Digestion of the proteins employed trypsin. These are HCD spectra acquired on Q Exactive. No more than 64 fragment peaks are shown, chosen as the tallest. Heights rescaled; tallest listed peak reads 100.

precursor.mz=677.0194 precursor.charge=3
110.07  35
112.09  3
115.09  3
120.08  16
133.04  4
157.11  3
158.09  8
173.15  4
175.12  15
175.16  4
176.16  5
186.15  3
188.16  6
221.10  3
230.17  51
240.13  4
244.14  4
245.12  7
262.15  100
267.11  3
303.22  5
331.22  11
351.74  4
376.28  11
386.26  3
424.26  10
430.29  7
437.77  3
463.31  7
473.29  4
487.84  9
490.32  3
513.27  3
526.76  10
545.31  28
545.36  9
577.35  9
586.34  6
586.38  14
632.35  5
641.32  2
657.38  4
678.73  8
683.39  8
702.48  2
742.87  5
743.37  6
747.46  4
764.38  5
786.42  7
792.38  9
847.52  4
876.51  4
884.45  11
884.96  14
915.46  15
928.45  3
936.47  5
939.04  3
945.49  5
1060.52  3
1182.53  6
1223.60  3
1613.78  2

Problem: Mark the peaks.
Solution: y1 = 175.12, y2 = 262.15, y5 = 847.52, y5^2 = 424.26, y10^2 = 742.87, b1 = 331.22, b2 = 430.29, b3 = 545.31, b4 = 632.35, b5 = 792.38, b8 = 1182.53, b11^2 = 884.45, y1-H2O = 157.11, y1-NH3 = 158.09, y2-H2O = 244.14, y2-NH3 = 245.12, a1 = 303.22, a5 = 764.38, int. K[TMT6plex]D = 473.29, int. DLK[TMT6plex] = 586.38, R-NH3 immonium = 112.09, F immonium = 120.08, C(cam) immonium = 133.04, whole tag = 230.17, y10^2 M+1 = 743.37, b11^2 M+1 = 884.96

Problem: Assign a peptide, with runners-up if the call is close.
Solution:
* [TMT6plex]-TVDSC[Carbamidomethyl]FQDLK[TMT6plex]DSR: 0.99

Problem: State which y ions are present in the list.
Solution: y1, y2, y5 and y10.

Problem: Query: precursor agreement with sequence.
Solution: With a calculated m/z of 677.0190, the error comes to +0.6 ppm.